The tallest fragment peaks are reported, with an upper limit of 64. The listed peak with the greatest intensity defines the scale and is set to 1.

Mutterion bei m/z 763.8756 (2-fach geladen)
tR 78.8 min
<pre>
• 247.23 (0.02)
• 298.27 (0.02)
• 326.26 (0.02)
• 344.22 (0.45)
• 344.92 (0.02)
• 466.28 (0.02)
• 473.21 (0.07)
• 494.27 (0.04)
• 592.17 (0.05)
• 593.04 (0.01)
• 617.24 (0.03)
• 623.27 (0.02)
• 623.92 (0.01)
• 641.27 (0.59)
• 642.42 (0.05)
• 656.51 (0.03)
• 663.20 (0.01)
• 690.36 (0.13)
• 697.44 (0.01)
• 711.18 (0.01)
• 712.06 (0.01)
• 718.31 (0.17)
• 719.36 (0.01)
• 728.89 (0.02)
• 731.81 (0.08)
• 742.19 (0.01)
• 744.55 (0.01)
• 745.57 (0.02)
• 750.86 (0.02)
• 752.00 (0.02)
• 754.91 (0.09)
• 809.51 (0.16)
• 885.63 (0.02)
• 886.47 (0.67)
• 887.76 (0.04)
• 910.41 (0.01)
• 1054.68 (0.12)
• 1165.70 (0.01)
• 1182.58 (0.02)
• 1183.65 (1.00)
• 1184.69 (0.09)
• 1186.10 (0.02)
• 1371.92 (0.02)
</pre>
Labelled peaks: y2 = 247.23, y3 = 344.22, y4 = 473.21, y6 = 641.27, y8 = 809.51, b3 = 617.24, b4 = 718.31, b6 = 886.47, b8 = 1054.68, b9 = 1183.65, a4 = 690.36, p-18(2+) = 754.91, y6 iso1 = 642.42, b4 iso1 = 719.36, b9 iso1 = 1184.69
Rank 1: (+229.16)-EEETPAPAEPVE, confident, 99%
Formula: C63[13C]4H104N13[15N]O26
Monoisotopic mass: 1525.7351 Da
Bond coverage: 6 of 11
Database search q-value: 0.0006
Order not shown by the fragments: E1-E3, P5-A6, P7-A8, V11-E12

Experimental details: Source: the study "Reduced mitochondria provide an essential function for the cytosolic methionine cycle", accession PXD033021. Organism: Paratrimastix pyriformis. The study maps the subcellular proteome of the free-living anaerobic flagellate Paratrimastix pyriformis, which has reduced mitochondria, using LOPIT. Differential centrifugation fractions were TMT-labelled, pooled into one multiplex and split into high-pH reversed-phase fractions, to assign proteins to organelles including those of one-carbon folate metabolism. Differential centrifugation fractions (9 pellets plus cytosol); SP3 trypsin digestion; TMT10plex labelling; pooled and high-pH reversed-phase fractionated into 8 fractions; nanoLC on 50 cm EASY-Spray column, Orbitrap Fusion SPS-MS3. Recorded for this sample: material: cells; tmt channels: differential centrifugation subcellular fractions (LOPIT). Proteolysis was carried out with trypsin. For these measurements the instrument was Orbitrap Fusion and fragmentation was done by CID. Fragment masses are of low resolution, good to about 0.5 m/z.